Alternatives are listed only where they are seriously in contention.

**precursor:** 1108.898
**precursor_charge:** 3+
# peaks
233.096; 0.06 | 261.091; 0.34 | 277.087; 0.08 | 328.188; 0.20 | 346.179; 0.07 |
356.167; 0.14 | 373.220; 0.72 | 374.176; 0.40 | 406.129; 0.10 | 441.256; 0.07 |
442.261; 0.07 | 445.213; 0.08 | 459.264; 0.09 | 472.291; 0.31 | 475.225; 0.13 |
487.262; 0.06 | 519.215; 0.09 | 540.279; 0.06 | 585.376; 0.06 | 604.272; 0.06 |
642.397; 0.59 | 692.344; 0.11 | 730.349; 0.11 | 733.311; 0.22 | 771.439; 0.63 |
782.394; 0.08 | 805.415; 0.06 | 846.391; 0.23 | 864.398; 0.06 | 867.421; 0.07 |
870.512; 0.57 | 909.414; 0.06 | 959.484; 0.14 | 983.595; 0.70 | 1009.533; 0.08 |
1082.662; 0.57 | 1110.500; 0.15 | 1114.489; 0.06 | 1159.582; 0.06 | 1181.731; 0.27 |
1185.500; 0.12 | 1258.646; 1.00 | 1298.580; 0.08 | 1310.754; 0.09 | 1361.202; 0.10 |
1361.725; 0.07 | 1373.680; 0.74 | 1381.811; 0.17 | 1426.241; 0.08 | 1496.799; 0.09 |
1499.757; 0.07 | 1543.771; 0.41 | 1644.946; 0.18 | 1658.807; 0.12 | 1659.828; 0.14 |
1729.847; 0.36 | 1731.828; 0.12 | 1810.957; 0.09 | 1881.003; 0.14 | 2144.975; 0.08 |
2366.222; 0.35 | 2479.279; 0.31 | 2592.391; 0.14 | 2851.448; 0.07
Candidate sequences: {"DVLM[+15.9949]EEIIANYHANAQDAEVVLVEGLVPTR": 0.99}
PTMs: oxidation on M4; Elemental formula: C145H234N38O49S; Intensity explained: 54%; Bond coverage: 18 of 29; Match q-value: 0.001; Precursor neutral mass: 3323.672 Da; Residues the ladder does not order: D1-L3, A9-Y11, A13-D17, A18-E19, P28-R30
Ion assignments: 277.087 M[+15.9949]E internal | 328.188 b3 | 373.220 y3 | 406.129 M[+15.9949]EE internal | 472.291 y4 | 475.225 b4 | 519.215 LM[+15.9949]EE internal | 585.376 y5 | 604.272 b5 | 642.397 y6 | 733.311 b6 | 771.439 y7 | 782.394 b7-CH4SO | 846.391 b7 | 870.512 y8 | 959.484 b8 | 983.595 y9 | 1009.533 y19^2 | 1082.662 y10 | 1181.731 y11 | 1361.202 y25^2 | 1381.811 y13 | 1881.003 y18 | 2366.222 y22 | 2479.279 y23 | 2592.391 y24

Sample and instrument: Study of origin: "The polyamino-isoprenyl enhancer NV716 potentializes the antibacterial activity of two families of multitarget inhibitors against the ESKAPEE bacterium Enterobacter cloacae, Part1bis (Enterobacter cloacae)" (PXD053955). The biological material was derived from Enterobacter cloacae. Proteins were cut into peptides with trypsin. Measured on Q Exactive Plus. Note that fragments of known charge are reported as if singly charged.